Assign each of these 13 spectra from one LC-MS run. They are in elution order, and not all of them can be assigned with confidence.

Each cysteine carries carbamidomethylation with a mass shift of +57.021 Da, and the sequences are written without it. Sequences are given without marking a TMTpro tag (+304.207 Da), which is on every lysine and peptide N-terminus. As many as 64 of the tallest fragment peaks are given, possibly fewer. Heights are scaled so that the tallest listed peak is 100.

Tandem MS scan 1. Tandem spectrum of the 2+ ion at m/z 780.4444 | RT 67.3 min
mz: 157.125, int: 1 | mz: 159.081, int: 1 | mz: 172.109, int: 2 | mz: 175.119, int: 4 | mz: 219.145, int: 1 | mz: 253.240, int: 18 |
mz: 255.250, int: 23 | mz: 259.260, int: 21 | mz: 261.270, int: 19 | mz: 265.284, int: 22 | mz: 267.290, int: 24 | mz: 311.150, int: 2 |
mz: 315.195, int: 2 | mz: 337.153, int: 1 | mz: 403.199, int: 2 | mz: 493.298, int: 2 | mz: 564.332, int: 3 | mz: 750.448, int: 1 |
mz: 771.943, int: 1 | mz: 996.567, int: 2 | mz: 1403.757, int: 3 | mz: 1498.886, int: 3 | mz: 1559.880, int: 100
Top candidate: TSAPGQGGILAQR [favoured, 75%]
Interpreted peaks: 175.119 [y1]; 996.567 [y10]; 493.298 [b2]; 564.332 [b3]; 771.943 [prec-NH3++]; 1559.880 [prec]

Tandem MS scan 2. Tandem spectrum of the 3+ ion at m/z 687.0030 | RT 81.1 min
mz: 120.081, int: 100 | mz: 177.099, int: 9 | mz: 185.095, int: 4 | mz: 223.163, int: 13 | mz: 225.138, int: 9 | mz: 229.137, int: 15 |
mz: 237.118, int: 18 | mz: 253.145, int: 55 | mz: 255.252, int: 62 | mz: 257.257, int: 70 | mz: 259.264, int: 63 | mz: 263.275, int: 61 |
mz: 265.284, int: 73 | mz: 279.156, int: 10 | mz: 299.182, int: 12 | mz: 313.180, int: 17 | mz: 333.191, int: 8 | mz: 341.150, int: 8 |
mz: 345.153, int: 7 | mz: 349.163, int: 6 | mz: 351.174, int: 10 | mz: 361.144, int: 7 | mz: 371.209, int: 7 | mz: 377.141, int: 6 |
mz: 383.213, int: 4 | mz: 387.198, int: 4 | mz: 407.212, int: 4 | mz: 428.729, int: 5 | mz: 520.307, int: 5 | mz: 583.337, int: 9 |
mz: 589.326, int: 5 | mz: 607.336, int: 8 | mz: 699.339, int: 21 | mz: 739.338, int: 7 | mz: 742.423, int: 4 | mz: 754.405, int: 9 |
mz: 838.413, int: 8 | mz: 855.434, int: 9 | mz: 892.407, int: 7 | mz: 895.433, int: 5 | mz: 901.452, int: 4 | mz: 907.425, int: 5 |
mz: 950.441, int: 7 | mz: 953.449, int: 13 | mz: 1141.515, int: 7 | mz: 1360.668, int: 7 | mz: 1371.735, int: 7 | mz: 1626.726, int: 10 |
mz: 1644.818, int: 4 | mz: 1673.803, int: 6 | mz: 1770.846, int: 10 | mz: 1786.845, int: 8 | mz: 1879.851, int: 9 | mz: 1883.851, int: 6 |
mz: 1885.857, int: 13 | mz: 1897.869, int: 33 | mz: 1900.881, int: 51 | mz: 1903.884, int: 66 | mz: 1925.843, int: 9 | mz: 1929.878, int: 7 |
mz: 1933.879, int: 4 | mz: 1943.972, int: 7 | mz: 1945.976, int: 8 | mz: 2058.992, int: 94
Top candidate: QSSFFGMDRPSQPRD [probable, 90%]
Interpreted peaks: 387.198 [y3]; 699.339 [y6]; 855.434 [y7]; 1626.726 [y14]; 520.307 [b2]; 607.336 [b3]; 754.405 [b4]; 1360.668 [b9]; 185.095 [y3-H2O++]; 838.413 [y7-NH3]; 953.449 [y8-NH3]; 1141.515 [y10-NH3]; 589.326 [b3-H2O]; 2058.992 [prec]; 120.081 [imm(F)]

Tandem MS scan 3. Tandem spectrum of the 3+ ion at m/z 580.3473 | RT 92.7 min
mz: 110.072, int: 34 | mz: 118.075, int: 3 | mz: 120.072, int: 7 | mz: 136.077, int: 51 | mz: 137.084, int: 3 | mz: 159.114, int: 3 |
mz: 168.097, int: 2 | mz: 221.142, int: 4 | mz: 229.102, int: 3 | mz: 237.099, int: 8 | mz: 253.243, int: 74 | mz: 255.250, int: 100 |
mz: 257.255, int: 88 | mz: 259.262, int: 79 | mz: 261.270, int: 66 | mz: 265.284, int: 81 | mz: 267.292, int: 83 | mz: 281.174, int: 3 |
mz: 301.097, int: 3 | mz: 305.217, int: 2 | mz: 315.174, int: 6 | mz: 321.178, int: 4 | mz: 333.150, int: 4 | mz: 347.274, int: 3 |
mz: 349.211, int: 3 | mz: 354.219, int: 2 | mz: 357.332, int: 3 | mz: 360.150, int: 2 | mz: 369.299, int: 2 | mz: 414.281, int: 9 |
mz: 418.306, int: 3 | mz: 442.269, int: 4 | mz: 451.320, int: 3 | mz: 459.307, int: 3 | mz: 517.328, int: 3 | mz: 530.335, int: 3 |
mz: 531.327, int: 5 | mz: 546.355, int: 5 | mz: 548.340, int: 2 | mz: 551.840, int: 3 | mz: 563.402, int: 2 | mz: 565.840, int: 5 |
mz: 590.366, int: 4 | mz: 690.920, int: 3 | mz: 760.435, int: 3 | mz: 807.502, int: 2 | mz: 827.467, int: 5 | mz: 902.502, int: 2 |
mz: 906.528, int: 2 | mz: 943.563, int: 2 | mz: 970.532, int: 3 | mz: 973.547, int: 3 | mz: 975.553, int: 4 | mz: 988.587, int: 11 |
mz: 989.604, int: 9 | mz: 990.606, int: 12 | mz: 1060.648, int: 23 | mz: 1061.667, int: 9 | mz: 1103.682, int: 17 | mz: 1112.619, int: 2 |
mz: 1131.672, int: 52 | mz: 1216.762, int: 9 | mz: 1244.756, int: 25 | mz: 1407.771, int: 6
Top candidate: HKDAAIYLVT [outside chance, 25%]
Interpreted peaks: 442.269 [b1]; 989.604 [b3]; 1060.648 [b4]; 1131.672 [b5]; 1244.756 [b6]; 590.366 [y5-H2O]; 414.281 [a1]; 1103.682 [a5]; 1216.762 [a6]; 110.072 [imm(H)]; 136.077 [imm(Y)]

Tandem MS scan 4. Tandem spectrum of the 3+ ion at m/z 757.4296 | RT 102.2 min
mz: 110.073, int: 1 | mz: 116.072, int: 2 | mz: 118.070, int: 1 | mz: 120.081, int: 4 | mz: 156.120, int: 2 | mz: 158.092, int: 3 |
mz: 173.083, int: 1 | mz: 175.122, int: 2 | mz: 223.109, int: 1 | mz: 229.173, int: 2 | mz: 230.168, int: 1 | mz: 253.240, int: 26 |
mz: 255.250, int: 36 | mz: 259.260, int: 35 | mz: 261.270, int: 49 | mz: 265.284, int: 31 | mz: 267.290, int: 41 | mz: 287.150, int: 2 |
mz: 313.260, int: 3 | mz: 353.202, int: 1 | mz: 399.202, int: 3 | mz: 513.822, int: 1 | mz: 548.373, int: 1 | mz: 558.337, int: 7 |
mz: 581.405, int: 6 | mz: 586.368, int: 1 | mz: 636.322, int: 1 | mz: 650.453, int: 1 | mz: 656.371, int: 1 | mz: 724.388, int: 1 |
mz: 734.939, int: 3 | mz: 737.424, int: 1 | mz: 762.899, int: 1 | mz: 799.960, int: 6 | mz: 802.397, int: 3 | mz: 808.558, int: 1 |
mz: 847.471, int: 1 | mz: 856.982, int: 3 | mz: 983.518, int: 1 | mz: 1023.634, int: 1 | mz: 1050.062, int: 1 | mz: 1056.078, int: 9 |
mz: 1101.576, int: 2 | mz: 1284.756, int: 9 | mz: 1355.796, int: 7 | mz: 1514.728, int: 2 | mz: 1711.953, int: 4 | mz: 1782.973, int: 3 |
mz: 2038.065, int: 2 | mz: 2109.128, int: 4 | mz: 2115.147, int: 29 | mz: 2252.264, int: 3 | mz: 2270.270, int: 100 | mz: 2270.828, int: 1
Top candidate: KAASGFNAIEDAQALR [probable, 85%]
Interpreted peaks: 175.122 [y1]; 558.337 [y5]; 802.397 [y7]; 808.558 [b2]; 1023.634 [b5]; 1284.756 [b7]; 1355.796 [b8]; 734.939 [b9++]; 856.982 [b11++]; 158.092 [y1-NH3]; 983.518 [b14-NH3++]; 2270.270 [prec]; 120.081 [imm(F)]

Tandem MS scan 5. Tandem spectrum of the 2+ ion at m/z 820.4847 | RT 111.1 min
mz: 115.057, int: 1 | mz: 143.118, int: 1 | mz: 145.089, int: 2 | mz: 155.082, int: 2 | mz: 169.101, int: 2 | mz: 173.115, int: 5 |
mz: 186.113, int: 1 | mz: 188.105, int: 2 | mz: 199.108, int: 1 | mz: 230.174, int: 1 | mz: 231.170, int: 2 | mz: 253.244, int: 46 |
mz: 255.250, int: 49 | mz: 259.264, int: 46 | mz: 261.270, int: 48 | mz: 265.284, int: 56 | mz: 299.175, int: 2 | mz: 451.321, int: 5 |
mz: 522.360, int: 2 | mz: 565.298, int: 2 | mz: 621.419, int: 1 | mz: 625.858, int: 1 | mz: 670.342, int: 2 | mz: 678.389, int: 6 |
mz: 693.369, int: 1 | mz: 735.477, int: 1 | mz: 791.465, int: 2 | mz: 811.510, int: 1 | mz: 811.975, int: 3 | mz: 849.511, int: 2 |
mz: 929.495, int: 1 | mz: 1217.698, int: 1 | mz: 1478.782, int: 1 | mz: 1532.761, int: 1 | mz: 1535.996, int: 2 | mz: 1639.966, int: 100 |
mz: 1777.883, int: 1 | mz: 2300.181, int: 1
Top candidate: MELINNVAK [probable, 90%]
Interpreted peaks: 451.321 [y1]; 522.360 [y2]; 621.419 [y3]; 735.477 [y4]; 849.511 [y5]; 565.298 [b2]; 678.389 [b3]; 791.465 [b4]; 811.975 [prec-NH3++]; 1639.966 [prec]

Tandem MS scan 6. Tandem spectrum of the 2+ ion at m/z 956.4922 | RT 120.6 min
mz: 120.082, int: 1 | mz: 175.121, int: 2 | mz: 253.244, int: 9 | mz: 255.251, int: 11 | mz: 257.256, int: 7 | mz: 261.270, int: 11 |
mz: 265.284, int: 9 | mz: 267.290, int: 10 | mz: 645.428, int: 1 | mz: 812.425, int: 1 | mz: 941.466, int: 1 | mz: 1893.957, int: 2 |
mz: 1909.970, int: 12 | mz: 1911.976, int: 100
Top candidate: FSLGFDEPSEQPVR [uncertain, 60%]
Interpreted peaks: 175.121 [y1]; 812.425 [y7]; 941.466 [y8]; 1911.976 [prec]; 120.082 [imm(F)]

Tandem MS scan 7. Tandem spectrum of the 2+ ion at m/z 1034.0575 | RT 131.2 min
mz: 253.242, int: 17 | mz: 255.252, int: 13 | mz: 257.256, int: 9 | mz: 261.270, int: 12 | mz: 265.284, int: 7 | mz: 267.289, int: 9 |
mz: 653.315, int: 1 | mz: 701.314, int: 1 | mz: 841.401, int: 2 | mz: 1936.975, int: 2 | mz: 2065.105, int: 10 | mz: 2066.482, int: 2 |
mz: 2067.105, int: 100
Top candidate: CSTSTPAFFAEKL [uncertain, 60%]
Interpreted peaks: 653.315 [b3]; 841.401 [b5]; 2067.105 [prec]

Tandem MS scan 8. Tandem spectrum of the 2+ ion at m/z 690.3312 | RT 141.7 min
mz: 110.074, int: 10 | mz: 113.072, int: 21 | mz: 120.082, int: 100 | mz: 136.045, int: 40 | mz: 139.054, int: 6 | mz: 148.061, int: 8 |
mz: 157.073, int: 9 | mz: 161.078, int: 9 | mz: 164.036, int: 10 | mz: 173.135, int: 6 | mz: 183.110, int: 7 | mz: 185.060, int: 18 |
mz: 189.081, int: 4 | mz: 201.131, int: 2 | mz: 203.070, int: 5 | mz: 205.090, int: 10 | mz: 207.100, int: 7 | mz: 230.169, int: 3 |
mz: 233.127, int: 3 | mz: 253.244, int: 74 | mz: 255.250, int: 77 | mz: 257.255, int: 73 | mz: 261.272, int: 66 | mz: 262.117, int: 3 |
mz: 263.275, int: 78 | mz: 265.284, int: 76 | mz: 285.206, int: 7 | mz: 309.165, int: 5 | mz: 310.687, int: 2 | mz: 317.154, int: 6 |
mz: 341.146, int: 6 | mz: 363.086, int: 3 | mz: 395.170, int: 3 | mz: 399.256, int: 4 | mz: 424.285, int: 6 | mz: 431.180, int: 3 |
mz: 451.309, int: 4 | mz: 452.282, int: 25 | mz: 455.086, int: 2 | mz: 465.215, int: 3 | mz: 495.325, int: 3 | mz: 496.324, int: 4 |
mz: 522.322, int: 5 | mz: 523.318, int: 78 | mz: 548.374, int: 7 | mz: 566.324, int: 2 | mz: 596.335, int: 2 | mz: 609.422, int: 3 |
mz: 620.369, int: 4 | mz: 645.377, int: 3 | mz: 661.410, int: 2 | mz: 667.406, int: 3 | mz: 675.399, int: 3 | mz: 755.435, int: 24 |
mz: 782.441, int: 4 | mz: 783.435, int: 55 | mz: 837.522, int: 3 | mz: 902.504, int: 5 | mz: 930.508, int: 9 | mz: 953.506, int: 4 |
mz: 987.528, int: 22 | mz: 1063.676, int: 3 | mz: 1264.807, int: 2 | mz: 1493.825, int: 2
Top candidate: FAPYFGMNE [secure, 99%]
Interpreted peaks: 148.061 [y1]; 452.282 [b1]; 523.318 [b2]; 620.369 [b3]; 783.435 [b4]; 930.508 [b5]; 987.528 [b6]; 424.285 [a1]; 495.325 [a2]; 755.435 [a4]; 902.504 [a5]; 465.215 [internal-PYFG]; 120.082 [imm(F)]

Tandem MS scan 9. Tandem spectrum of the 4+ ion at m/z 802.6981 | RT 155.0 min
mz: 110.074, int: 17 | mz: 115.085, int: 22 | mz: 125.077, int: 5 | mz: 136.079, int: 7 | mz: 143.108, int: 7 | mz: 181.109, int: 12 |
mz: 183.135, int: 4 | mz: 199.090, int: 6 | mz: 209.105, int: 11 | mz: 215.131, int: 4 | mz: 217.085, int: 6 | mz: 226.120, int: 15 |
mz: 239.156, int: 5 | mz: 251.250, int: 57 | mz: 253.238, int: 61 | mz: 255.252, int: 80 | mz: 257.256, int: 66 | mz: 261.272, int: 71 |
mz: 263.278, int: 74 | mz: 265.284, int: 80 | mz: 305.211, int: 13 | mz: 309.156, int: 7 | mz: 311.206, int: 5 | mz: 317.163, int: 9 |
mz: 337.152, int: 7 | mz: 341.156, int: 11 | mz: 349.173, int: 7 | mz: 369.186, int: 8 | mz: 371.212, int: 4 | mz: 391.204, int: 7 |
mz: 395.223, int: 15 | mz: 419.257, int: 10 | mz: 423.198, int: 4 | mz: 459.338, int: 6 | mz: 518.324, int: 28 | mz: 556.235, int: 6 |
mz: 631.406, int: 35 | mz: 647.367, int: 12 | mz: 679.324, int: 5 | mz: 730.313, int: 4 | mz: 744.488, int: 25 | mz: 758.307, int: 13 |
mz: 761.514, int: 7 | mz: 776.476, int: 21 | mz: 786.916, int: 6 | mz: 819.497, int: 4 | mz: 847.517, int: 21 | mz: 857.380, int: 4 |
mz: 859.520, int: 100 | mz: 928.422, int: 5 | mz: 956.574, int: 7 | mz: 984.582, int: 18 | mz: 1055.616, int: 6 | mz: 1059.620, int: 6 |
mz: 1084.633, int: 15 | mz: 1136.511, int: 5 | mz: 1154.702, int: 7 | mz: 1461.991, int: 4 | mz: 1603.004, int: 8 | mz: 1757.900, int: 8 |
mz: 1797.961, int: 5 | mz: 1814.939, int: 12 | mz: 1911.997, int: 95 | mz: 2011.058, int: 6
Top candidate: NVLLDPQLVPGGGASEMAVAHALT[-18.0106]EK [favoured, 65%]; alternatively NVLLDPQLVPGGGASEMAVAHALTE[-18.0106]K [outside chance, 25%]
Same sequence; the site is what is uncertain.
Interpreted peaks for the leading candidate: 776.476 [y4]; 847.517 [y5]; 984.582 [y6]; 1055.616 [y7]; 1154.702 [y8]; 786.916 [y12++]; 1757.900 [y15]; 1814.939 [y16]; 1911.997 [y17]; 2011.058 [y18]; 419.257 [b1]; 518.324 [b2]; 631.406 [b3]; 744.488 [b4]; 859.520 [b5]; 956.574 [b6]; 1084.633 [b7]; 110.074 [imm(H)]

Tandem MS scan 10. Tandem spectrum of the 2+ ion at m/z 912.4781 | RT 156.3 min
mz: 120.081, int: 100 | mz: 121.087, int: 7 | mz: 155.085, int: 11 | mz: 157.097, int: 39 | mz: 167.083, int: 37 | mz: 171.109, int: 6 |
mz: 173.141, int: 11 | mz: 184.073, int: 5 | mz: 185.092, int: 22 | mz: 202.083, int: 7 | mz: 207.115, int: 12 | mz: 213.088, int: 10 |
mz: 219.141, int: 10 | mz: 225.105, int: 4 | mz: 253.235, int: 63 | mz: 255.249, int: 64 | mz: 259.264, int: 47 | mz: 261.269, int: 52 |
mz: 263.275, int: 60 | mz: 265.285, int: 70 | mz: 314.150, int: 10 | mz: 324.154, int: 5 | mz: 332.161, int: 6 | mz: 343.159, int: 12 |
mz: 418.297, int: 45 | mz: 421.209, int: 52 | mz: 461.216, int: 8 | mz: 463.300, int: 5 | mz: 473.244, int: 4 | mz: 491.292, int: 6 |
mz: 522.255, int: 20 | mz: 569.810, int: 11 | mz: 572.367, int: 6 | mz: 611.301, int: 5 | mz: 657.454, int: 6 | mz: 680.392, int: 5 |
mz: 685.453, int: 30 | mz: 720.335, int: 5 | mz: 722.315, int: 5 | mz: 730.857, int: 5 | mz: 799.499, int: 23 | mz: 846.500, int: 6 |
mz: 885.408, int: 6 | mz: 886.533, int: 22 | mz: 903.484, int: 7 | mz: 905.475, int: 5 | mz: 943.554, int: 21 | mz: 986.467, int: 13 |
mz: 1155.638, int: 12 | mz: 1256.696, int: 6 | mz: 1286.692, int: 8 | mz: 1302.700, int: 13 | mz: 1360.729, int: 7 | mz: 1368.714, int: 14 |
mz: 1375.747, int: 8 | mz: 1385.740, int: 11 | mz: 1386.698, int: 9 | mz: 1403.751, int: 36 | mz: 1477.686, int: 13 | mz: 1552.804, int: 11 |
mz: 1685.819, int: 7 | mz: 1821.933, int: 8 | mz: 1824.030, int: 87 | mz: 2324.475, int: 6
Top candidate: LPGINSGPDFTPSFA [secure, 99%]
Interpreted peaks: 324.154 [y3]; 421.209 [y4]; 522.255 [y5]; 418.297 [b1]; 572.367 [b3]; 685.453 [b4]; 799.499 [b5]; 886.533 [b6]; 943.554 [b7]; 1155.638 [b9]; 1302.700 [b10]; 1403.751 [b11]; 1385.740 [b11-H2O]; 1375.747 [a11]; 903.484 [prec-H2O++]; 314.150 [internal-PSF-H2O]; 332.161 [internal-PSF]; 120.081 [imm(F)]

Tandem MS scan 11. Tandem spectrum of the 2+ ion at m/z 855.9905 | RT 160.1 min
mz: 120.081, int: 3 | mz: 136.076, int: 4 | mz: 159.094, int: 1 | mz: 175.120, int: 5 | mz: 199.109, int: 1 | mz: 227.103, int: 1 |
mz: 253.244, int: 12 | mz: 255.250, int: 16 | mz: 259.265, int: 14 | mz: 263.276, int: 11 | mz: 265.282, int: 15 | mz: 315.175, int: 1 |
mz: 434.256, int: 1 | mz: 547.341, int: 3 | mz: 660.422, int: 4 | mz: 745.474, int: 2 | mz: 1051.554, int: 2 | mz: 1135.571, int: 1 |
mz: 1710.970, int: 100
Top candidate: ELIPEYLNFIR [probable, 85%]
Interpreted peaks: 175.120 [y1]; 1051.554 [y8]; 434.256 [b1]; 547.341 [b2]; 660.422 [b3]; 1710.970 [prec]; 120.081 [imm(F)]; 136.076 [imm(Y)]

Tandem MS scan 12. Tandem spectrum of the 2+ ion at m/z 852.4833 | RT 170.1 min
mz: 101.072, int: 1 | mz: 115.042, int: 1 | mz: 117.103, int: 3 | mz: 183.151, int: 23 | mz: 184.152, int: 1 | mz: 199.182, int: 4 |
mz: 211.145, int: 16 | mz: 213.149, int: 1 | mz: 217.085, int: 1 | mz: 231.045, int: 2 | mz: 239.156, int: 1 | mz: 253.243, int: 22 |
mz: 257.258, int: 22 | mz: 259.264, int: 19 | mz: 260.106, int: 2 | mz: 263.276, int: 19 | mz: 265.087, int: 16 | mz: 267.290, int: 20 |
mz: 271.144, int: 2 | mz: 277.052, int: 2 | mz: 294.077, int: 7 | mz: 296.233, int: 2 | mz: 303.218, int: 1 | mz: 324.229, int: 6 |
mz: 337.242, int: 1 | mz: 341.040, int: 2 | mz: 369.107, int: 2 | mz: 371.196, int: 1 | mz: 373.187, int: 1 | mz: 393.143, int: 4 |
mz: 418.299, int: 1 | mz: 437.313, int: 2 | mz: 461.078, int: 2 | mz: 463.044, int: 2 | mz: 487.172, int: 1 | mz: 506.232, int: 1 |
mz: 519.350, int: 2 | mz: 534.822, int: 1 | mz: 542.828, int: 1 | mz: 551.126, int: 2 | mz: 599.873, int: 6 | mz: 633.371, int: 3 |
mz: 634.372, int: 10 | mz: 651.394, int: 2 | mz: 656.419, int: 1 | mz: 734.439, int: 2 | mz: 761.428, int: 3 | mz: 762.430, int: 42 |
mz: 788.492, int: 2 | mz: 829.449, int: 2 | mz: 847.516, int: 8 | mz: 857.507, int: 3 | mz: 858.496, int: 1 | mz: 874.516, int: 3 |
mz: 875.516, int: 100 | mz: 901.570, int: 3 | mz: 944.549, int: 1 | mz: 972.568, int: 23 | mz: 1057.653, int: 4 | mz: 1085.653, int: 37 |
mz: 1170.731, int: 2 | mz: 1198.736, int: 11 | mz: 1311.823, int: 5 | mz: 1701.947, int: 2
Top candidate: LTDQLPLIIVCD [secure, 99%]
Interpreted peaks: 294.077 [y2]; 393.143 [y3]; 506.232 [y4]; 829.449 [y7]; 418.299 [b1]; 519.350 [b2]; 634.372 [b3]; 762.430 [b4]; 875.516 [b5]; 972.568 [b6]; 1085.653 [b7]; 1198.736 [b8]; 1311.823 [b9]; 857.507 [b5-H2O]; 858.496 [b5-NH3]; 734.439 [a4]; 847.516 [a5]; 1057.653 [a7]; 183.151 [internal-LP-CO]; 211.145 [internal-LP]; 260.106 [internal-VC]; 324.229 [internal-LPL]; 437.313 [internal-LPLI]; 101.072 [imm(Q)]; 184.152 [internal-LP-CO M+1]

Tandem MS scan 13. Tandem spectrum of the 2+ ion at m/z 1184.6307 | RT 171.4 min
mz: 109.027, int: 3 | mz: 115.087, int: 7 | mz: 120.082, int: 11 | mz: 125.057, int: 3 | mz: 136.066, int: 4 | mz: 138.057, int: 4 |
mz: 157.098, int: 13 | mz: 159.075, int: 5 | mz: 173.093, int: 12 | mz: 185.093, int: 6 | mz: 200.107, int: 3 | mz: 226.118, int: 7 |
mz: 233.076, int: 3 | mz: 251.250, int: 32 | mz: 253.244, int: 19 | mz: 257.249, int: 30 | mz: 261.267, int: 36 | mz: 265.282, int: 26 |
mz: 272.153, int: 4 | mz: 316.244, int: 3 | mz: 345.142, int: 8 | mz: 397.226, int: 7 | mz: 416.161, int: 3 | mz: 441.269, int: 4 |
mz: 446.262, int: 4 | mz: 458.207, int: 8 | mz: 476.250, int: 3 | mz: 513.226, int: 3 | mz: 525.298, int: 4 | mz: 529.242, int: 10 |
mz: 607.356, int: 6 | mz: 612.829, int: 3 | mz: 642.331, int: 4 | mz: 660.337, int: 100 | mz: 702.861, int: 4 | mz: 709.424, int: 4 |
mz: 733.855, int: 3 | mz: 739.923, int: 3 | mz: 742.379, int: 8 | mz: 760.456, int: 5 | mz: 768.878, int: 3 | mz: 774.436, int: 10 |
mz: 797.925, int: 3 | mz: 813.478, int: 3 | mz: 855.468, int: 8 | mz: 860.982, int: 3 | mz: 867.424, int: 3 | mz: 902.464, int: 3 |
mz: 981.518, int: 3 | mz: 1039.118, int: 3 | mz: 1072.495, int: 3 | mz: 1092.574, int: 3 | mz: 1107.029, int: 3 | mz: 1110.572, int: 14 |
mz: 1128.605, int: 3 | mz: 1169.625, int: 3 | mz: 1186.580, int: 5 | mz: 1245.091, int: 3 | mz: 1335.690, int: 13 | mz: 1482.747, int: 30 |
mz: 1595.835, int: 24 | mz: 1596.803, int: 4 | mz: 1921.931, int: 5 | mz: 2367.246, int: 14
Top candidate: LGYAGNTEPQFIIPSCIAI [probable, 90%]
Interpreted peaks: 476.250 [y4]; 660.337 [y6]; 709.424 [b4]; 981.518 [b7]; 1110.572 [b8]; 1335.690 [b10]; 1482.747 [b11]; 1595.835 [b12]; 642.331 [y6-H2O]; 1092.574 [b8-H2O]; 345.142 [internal-NTE]; 458.207 [internal-IPSC]; 529.242 [internal-PSCIA]; 120.082 [imm(F)]

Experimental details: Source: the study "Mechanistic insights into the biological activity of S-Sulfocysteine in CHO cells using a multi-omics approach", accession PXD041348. The sample is from Cricetulus griseus. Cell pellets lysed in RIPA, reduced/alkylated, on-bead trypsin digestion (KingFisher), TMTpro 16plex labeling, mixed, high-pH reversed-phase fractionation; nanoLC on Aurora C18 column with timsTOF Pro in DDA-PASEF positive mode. Conditions of this sample: run type: fraction series; strain: CHO-K1 GS; material: cells; extract: tryptic peptides, high pH reversed-phase fraction; fraction: fraction 3. Protein digestion was performed with trypsin. The mass spectrometer used for acquisition was timsTOF Pro.